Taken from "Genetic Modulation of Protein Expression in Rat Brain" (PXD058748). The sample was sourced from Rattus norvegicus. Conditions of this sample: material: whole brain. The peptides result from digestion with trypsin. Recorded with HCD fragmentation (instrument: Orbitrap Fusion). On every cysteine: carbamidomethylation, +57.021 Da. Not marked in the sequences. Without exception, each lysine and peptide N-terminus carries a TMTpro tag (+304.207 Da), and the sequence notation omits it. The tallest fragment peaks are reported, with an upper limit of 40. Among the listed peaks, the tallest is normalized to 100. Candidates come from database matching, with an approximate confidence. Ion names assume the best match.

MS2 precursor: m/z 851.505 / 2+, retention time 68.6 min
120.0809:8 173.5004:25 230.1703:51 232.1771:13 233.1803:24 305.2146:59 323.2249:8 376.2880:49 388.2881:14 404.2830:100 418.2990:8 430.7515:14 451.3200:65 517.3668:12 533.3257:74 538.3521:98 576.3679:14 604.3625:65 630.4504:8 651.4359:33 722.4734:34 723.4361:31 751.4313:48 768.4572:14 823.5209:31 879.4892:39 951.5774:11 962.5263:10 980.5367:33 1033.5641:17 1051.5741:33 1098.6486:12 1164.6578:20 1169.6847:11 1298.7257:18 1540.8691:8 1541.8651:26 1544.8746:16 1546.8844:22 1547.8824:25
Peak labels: {"imm. F": 120.08, "cleaved tag": 305.21, "a1": 376.29, "b1": 404.28, "y1": 451.32, "b2": 533.33, "y2": 538.35, "a3": 576.37, "b3": 604.36, "y3": 651.44, "y4": 722.47, "a4": 723.44, "b4": 751.43, "y5": 823.52, "b5": 879.49, "y6": 951.58, "b6-H2O": 962.53, "b6": 980.54, "b7-H2O": 1033.56, "b7": 1051.57, "y7": 1098.65, "b8": 1164.66, "y8": 1169.68, "y9": 1298.73}
Top hit: VEAFQTAISK (secure, 99%)
Molecular formula: C65[13C]14H130N14[15N]4O22; Intensity explained: 76%; Measured neutral mass: 1700.995 Da; Residues whose order the peaks leave open: none